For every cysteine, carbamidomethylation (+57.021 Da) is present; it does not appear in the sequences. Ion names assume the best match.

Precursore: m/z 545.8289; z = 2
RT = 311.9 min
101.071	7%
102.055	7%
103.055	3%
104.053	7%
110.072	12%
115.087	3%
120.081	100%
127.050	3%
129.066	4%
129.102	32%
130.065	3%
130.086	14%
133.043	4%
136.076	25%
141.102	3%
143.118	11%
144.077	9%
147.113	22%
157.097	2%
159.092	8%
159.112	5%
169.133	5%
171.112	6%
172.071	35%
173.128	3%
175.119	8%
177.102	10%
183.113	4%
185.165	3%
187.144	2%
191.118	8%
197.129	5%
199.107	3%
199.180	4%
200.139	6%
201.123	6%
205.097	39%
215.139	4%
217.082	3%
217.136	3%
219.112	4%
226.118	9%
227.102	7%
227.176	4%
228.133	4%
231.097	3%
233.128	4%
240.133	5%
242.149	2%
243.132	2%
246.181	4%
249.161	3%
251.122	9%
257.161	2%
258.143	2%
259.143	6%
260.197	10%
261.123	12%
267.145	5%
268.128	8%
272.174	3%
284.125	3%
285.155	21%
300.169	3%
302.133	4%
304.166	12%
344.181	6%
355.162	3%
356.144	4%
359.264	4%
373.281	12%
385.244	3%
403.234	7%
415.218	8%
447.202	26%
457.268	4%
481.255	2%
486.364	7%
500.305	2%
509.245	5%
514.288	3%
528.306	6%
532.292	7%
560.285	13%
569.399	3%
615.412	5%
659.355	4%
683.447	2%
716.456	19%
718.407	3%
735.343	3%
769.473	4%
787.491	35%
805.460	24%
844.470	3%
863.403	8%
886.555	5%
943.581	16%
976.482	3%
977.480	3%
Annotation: 102.055 (immonium E), 120.081 (immonium F), 129.102 (y(1)-H2O), 130.086 (y(1)-NH3), 147.113 (y(1)), 177.102 (a(2)), 205.097 (b(2)), 228.133 (int GVA), 260.197 (y(2)), 284.125 (int ATE-H2O), 302.133 (int ATE), 304.166 (b(3)), 344.181 (int TEI), 373.281 (y(3)), 385.244 (y(7)-H2O(2+)), 415.218 (int ATEI), 457.268 (int TEIL), 486.364 (y(4)), 615.412 (y(5)), 716.456 (y(6)), 787.491 (y(7)), 886.555 (y(8)), 943.581 (y(9))
First choice: FGVATEILLK
How sure: near certain
Mods: none
Monoisotopic mass: 1089.6434 Da
Error: -0.1 ppm
Explained intensity: 44%
Order taken from the database: none

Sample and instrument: Sampled organism(s): Homo sapiens. Sample conditions: material: ejaculated spermatozoa. Enzyme used for proteolysis: trypsin. Ion dissociation was performed by HCD.